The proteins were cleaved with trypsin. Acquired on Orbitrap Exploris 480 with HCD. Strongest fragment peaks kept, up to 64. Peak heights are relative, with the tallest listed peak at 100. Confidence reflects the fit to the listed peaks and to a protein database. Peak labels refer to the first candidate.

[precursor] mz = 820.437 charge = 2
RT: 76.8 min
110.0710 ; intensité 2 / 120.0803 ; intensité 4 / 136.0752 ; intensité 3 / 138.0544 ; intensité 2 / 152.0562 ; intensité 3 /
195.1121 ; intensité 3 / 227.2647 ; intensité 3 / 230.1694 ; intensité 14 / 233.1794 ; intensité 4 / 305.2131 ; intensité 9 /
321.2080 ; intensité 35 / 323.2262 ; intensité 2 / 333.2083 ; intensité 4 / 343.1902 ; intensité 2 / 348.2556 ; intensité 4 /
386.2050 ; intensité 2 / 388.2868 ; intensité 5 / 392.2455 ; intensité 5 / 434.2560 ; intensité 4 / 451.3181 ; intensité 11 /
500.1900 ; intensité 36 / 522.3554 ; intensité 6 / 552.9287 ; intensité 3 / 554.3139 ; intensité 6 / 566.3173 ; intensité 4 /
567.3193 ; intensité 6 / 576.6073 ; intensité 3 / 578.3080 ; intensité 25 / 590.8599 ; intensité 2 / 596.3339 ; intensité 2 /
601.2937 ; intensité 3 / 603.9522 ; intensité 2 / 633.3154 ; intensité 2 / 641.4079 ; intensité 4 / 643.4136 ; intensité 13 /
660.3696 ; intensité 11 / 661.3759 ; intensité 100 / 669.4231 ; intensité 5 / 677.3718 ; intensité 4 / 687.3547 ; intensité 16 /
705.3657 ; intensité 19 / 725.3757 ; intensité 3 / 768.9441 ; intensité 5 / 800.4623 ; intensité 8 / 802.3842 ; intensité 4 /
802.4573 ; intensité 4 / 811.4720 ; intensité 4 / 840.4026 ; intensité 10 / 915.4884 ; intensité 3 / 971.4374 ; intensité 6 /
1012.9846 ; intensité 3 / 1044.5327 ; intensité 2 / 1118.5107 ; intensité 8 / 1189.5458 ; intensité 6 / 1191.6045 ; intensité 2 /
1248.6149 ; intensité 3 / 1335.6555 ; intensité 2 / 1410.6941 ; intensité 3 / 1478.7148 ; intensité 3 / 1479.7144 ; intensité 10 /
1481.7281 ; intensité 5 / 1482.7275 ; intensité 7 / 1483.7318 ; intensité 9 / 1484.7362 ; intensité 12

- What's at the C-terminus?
  Lysine [K].

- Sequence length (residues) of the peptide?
  Its length is 9 residues.

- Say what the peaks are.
  120.0803	imm F
305.2131	whole tag
392.2455	b1
451.3181	y1
522.3554	y2
596.3339	b3
669.4231	y3
725.3757	b4
800.4623	y4
840.4026	b5
915.4884	y5
971.4374	b6
1044.5327	y6
1118.5107	b7
1189.5458	b8
1191.6045	y7
1248.6149	y8

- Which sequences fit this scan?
  (+304.21)-SGFEDMFAK(+304.21) [0.99]

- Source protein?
  E3 SUMO-protein ligase RanBP2 (RANBP2, P49792), residues 1534 to 1542.

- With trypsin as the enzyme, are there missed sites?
  No, none.

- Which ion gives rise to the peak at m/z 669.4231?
  The m/z 669.4231 peak is y3, meaning the last 3 residues (FAK), charge 1+.